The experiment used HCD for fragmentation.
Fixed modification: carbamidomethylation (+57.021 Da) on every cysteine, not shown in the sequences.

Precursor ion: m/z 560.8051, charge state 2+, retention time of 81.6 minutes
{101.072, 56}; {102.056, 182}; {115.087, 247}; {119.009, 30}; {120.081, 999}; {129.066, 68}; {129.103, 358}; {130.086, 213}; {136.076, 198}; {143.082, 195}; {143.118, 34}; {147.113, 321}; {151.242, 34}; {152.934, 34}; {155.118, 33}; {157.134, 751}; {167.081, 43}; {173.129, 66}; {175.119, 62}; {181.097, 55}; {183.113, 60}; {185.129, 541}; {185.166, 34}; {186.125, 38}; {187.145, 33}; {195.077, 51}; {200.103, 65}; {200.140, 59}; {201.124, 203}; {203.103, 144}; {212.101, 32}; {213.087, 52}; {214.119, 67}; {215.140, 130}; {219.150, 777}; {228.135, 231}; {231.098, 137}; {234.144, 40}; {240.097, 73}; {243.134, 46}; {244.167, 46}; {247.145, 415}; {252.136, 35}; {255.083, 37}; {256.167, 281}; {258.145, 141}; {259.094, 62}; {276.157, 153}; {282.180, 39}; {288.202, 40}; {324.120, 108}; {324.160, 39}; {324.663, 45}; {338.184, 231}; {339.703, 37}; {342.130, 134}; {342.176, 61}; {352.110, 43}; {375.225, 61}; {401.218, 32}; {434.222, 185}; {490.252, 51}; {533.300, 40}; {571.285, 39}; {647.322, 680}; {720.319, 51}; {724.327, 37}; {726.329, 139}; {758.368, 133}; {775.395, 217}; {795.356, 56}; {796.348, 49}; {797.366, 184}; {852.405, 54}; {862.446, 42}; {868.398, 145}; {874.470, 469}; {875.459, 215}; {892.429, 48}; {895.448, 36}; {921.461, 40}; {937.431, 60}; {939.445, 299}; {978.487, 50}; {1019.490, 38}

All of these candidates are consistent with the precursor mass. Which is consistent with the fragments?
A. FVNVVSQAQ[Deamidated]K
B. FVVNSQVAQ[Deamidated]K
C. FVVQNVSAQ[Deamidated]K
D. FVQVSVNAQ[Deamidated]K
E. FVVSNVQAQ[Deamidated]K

The answer is C, FVVQNVSAQ[Deamidated]K.

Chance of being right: 99%
Assigned peaks:
Imm-Q	101.07
Imm-F	120.08
y1-H2O	129.10
y1-NH3	130.09
y1	147.11
a2	219.15
b2	247.15
y5-H2O^2+	258.15
y2	276.16
int VQN	342.18
y4	434.22
y5	533.30
b5-NH3	571.29
y7-NH3	758.37
y7	775.40
y8	874.47